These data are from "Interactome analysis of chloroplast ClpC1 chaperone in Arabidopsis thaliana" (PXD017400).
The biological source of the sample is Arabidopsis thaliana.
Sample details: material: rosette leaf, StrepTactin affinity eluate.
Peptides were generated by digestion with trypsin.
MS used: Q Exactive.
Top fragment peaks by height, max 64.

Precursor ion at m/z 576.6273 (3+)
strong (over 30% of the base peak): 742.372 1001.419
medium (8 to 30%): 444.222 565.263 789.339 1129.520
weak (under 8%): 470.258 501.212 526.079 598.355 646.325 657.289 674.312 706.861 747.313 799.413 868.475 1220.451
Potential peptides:
1) MLAGLLKPDDTEGPDR [0.90]
Modified residues: none
Molecular formula: C73H122N20O26S
Monoisotopic mass: 1726.8560 Da
Mass error: +2.4 ppm
Share of listed intensity explained: 85%
Bond coverage: 7 of 15
Protein match: ABC transporter E family member 2 (ABCE2, Q8LPJ4)
Peak assignments:
y4	444.222
y6	674.312
y7	789.339
y9	1001.419
y9(2+)	501.212
y10	1129.520
y10(2+)	565.263
y13(2+)	706.861
y14(2+)	742.372
y6-17	657.289